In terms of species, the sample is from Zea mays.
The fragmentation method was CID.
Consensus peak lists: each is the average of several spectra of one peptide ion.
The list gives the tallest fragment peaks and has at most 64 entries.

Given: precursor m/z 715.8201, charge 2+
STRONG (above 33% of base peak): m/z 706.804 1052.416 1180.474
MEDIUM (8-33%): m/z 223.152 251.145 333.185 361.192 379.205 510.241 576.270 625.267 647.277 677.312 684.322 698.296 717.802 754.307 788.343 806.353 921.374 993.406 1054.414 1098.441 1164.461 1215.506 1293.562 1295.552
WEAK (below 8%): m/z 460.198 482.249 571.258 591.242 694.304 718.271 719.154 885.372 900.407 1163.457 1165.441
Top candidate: HLQMDETQDASR
Reliability: 0.99
Monoisotopic mass: 1429.6256 Da
Bonds covered: 8 of 11
Order taken from the database: Q8-D9, A10-R12
Fragment assignments:
* 223.152 = a2+
* 251.145 = b2+
* 333.185 = y3+
* 361.192 = b3-H2O+
* 379.205 = b3+
* 482.249 = a4+
* 510.241 = b4+
* 576.270 = y5+
* 625.267 = b5+
* 647.277 = y11++
* 677.312 = y6+
* 706.804 = parent-H2O++
* 754.307 = b6+
* 788.343 = y7-H2O+
* 806.353 = y7+
* 921.374 = y8+
* 1052.416 = y9+
* 1098.441 = b9+
* 1163.457 = y10-NH3+
* 1164.461 = y10-NH3+ M+1
* 1180.474 = y10+
* 1293.562 = y11+